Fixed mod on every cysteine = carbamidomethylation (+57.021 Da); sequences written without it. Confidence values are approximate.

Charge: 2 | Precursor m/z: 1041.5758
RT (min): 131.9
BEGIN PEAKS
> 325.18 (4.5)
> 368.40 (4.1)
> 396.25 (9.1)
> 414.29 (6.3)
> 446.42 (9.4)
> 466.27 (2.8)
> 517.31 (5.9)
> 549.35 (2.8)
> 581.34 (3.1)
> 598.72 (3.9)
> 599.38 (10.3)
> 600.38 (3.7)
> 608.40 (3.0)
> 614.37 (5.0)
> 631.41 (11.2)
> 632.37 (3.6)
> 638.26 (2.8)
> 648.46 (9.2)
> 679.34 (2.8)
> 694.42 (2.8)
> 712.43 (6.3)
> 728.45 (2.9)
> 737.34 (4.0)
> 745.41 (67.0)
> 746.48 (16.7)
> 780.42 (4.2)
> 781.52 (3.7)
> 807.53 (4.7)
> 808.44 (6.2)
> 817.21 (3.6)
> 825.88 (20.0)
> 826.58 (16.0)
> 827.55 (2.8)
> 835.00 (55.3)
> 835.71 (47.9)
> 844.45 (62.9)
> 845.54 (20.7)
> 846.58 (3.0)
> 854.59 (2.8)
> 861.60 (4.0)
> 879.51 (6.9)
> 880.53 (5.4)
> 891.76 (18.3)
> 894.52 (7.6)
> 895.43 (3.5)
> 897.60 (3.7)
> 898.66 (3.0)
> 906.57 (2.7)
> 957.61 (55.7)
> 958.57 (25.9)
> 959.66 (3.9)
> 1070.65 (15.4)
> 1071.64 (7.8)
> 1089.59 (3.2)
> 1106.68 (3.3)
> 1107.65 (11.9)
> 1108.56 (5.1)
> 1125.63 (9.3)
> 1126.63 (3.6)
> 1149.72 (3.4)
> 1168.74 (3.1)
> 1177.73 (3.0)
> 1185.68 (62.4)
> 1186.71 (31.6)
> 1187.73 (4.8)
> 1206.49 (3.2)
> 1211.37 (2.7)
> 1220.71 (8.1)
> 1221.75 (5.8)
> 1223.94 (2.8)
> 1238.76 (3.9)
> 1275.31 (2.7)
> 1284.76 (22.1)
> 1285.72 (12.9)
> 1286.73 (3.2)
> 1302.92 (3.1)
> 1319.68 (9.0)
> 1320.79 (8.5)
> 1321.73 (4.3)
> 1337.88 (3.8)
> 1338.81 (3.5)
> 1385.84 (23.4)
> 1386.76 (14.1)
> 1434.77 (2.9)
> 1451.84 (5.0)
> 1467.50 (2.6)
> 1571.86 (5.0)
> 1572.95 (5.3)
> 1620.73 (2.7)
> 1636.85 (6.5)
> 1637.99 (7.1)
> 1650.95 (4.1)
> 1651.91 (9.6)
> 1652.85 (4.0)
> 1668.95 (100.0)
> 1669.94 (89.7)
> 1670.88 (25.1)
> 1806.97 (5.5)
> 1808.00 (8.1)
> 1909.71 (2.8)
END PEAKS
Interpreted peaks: 396.25 -> b5-H2O+, 414.29 -> b5+, 446.42 -> y4+, 517.31 -> y5+, 614.37 -> y6-NH3+, 631.41 -> y6+, 632.37 -> y6+ isotope, 679.34 -> b7-H2O+, 728.45 -> y7-NH3+, 745.41 -> y7+, 746.48 -> y7+ isotope, 780.42 -> b8-H2O+, 835.00 -> y15++, 844.45 -> y8+, 845.54 -> y8+ isotope, 879.51 -> b9-H2O+, 891.76 -> y16++, 897.60 -> b9+, 957.61 -> y9+, 958.57 -> y9+ isotope, 1070.65 -> y10+, 1071.64 -> y10+ isotope, 1107.65 -> b11-H2O+, 1108.56 -> b11-H2O+ isotope, 1125.63 -> b11+, 1126.63 -> b11+ isotope, 1168.74 -> y11-NH3+, 1185.68 -> y11+, 1186.71 -> y11+ isotope, 1220.71 -> b12-H2O+, 1221.75 -> b12-H2O+ isotope, 1238.76 -> b12+, 1284.76 -> y12+, 1285.72 -> y12+ isotope, 1319.68 -> b13-H2O+, 1320.79 -> b13-H2O+ isotope, 1337.88 -> b13+, 1338.81 -> b13+ isotope, 1385.84 -> y13+, 1386.76 -> y13+ isotope, 1434.77 -> b14-NH3+, 1451.84 -> b14+, 1571.86 -> y14+, 1572.95 -> y14+ isotope, 1636.85 -> b16+, 1637.99 -> b16+ isotope, 1650.95 -> y15-H2O+, 1651.91 -> y15-NH3+, 1652.85 -> y15-NH3+ isotope, 1668.95 -> y15+, 1669.94 -> y15+ isotope, 1806.97 -> b18+
Match: AAASLPWTVDILVNNAGITR - 99%
PTMs: none
Chemical formula: C93H152N26O28
Monoisotopic mass: 2081.1269 Da
Matched intensity: 76%
Precursor neutral mass: 2081.137 Da

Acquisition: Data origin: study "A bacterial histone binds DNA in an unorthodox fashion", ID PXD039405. Recorded for this sample: organism: Bdellovibrio bacteriovorus; material: cells; extract: sucrose gradient top fraction (soluble cytosolic proteins); method: LTQ Orbitrap Velos, CID, 120 min stepped gradient. Proteolysis was carried out with trypsin. Fragment ions were generated by CID. Low-resolution MS/MS; allow 0.5 m/z on fragment masses.